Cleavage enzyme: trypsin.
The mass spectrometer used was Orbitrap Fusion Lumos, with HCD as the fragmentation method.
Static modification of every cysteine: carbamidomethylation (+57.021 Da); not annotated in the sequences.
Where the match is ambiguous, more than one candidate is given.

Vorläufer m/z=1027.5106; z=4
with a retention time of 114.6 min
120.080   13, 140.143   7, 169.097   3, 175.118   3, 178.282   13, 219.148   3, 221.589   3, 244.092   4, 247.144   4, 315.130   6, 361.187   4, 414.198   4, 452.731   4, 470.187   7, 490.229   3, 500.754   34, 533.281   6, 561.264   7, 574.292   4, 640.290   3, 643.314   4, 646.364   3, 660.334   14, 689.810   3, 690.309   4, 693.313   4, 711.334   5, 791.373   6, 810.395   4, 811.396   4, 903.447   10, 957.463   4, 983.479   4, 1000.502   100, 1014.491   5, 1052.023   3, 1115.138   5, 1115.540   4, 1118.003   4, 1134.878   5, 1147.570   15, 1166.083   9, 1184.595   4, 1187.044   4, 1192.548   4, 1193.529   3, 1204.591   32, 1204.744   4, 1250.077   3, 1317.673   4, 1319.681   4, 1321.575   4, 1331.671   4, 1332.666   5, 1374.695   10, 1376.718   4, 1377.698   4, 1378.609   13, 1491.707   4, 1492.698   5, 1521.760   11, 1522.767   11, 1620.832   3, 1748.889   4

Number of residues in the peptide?
Number of residues: 39.

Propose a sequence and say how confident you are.
FVNEAVMCLQEGILATPAEGDIGAVFGLGFPPCLGGPFR, 0.99

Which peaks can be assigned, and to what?
imm F at 120.080 | int PA at 169.097 | y1 at 175.118 | a2 at 219.148 | int NE at 244.092 | b2 at 247.144 | int NEA at 315.130 | b3 at 361.187 | int VNEA at 414.198 | int PAEGD at 470.187 | b4 at 490.229 | y9(2+) at 500.754 | y5 at 533.281 | b5 at 561.264 | y10(2+) at 574.292 | y6 at 646.364 | b6 at 660.334 | b7 at 791.373 | y8 at 903.447 | y9-NH3 at 983.479 | y9 at 1000.502 | y10 at 1147.570 | y23(2+) at 1166.083 | b10 at 1192.548 | y11 at 1204.591 | y12 at 1317.673 | y13 at 1374.695 | b12 at 1378.609 | b13 at 1491.707 | b13 M+1 at 1492.698 | y14 at 1521.760 | y14 M+1 at 1522.767 | y15 at 1620.832 | y17 at 1748.889

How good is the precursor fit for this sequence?
We calculate m/z 1027.5099, so the error is +0.7 ppm.

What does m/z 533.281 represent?
m/z 533.281 represents y5, namely the last 5 residues (GGPFR), charge 1+.